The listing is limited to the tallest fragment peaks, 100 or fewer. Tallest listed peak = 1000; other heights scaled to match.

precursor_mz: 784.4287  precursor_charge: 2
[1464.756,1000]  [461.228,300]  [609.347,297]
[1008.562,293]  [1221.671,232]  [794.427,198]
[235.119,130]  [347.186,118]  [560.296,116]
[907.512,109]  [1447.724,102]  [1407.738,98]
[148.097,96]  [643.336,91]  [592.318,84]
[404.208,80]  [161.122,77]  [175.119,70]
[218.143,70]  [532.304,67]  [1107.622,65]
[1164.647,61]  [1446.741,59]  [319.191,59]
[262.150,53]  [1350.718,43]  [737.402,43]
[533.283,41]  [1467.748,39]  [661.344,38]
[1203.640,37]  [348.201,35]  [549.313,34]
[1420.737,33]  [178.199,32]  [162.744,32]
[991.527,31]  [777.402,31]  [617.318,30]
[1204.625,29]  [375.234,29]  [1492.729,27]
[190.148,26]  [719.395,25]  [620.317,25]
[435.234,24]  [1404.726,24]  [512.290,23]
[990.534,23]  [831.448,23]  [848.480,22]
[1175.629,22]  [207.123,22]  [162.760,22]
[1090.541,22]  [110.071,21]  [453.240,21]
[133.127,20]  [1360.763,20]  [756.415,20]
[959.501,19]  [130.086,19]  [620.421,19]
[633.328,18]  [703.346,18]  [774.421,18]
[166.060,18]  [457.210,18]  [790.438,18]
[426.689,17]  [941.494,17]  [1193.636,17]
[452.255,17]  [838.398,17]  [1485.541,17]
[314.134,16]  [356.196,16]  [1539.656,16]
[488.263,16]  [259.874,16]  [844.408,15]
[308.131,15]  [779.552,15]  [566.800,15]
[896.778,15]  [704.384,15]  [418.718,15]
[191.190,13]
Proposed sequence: (+32.06)-AGGEGGVTLGQPHLSR
Probability: 0.90
Other possibilities: none found
Modifications: a deuterated dimethyl label on the N-terminus | Elemental formula: C66H106[2H]4N22O22 | Calculated monoisotopic mass: 1566.8416 Da | Precursor error: +0.8 ppm | Matched intensity: 83% | Backbone bonds with an ion: 15 of 15 | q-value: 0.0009 | Taxon: Mus musculus
Fragment annotation:
* 110.071 = Imm-H
* 133.127 = a2+
* 161.122 = b2+
* 175.119 = y1+
* 190.148 = a3+
* 207.123 = internal PH-CO
* 218.143 = b3+
* 235.119 = internal PH
* 262.150 = y2+
* 319.191 = a4+
* 347.186 = b4+
* 348.201 = internal PHL
* 375.234 = y3+
* 404.208 = b5+
* 435.234 = internal PHLS
* 461.228 = b6+
* 512.290 = y4+
* 532.304 = a7+
* 560.296 = b7+
* 592.318 = y5-NH3+
* 609.347 = y5+
* 643.336 = b8-H2O+
* 661.344 = b8+
* 719.395 = y6-H2O+
* 737.402 = y6+
* 756.415 = b9-H2O+
* 774.421 = b9+
* 777.402 = y7-NH3+
* 794.427 = y7+
* 831.448 = b10+
* 907.512 = y8+
* 941.494 = b11-H2O+
* 959.501 = b11+
* 990.534 = y9-H2O+
* 991.527 = y9-NH3+
* 1008.562 = y9+
* 1107.622 = y10+
* 1164.647 = y11+
* 1193.636 = b13+
* 1203.640 = y12-H2O+
* 1204.625 = y12-NH3+
* 1221.671 = y12+
* 1350.718 = y13+
* 1407.738 = y14+
* 1446.741 = y15-H2O+
* 1447.724 = y15-NH3+
* 1464.756 = y15+

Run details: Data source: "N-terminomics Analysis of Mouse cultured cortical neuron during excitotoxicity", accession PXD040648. Organism of origin: Mus musculus. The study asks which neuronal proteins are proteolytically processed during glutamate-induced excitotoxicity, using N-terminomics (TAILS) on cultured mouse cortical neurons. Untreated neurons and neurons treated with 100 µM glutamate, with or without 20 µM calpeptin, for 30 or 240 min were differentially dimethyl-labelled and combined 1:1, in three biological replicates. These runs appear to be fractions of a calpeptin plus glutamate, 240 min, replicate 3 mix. Recorded for this sample: strain: C57BL/6; material: primary cortical neurons (embryonic, 7 days in vitro); medium: neurobasal medium with B27; extract: N-terminal peptide enrichment (TAILS); fraction: fraction 1. The proteins underwent trypsin digestion. Setup: LTQ Orbitrap, HCD.